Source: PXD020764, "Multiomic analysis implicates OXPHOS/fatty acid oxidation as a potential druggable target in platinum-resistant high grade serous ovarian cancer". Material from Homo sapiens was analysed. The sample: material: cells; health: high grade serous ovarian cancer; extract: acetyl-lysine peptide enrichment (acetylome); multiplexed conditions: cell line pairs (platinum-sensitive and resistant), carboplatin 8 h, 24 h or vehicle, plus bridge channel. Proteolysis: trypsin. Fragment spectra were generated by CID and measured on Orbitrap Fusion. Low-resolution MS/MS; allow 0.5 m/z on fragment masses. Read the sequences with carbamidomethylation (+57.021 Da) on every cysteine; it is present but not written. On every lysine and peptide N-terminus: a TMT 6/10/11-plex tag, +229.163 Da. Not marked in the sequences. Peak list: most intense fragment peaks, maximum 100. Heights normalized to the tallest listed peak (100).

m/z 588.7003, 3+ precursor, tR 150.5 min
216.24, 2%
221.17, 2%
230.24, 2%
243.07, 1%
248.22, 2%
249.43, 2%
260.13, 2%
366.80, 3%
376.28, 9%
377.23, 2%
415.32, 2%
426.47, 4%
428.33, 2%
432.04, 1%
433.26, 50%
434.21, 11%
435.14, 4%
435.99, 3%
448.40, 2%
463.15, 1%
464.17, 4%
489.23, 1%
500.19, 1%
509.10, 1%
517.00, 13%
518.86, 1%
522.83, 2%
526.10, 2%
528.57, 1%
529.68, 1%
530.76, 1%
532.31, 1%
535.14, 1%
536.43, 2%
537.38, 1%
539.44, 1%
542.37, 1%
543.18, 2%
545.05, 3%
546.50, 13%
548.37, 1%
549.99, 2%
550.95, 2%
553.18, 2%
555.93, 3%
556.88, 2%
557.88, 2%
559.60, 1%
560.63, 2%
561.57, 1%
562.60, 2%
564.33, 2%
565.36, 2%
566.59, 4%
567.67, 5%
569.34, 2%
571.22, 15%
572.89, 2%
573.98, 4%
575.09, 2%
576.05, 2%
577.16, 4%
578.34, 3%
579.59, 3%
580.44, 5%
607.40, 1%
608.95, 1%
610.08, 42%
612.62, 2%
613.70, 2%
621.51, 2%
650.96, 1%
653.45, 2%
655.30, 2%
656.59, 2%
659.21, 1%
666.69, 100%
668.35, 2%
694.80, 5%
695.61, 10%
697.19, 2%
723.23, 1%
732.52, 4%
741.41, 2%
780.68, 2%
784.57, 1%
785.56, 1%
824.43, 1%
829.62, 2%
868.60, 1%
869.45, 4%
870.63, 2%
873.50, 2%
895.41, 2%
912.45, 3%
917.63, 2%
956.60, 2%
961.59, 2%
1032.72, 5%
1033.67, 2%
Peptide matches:
1) NVLVTIYWLGK: 0.99
Formula: C80[13C]8H140N16[15N]2O19; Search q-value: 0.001; Source protein: LIM and calponin homology domains-containing protein 1 (LIMCH1, Q9UPQ0); Residues: 125-135; Species: Homo sapiens; Stretches of unproven order: N1-I6
Fragment annotation: 366.80 is y4++, 376.28 is y1+, 377.23 is y1+ 13C, 433.26 is y2+, 434.21 is y2+ 13C, 448.40 is y5++, 517.00 is b7++, 546.50 is y3+, 610.08 is b8++, 666.69 is b9++, 732.52 is y4+, 869.45 is b6+, 870.63 is b6+ 13C, 1032.72 is b7+, 1033.67 is b7+ 13C